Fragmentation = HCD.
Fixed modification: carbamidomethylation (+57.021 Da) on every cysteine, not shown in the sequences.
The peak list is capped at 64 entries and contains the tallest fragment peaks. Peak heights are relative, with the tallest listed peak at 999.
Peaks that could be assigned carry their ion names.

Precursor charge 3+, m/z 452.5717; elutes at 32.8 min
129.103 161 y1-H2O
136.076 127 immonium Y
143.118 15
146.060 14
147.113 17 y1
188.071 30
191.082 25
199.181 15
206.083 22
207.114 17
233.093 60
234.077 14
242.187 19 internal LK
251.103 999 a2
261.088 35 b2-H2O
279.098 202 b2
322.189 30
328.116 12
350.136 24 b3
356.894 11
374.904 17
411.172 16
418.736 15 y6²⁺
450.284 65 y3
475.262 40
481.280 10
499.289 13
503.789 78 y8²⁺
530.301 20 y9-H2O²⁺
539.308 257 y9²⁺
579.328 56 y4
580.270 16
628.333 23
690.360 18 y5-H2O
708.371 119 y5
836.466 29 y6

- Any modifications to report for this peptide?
  None.

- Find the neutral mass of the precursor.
  M = (m/z − 1.00728) × 3 = 1354.693 Da.

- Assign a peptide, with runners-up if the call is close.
  DYAGLKEEFRK (confident)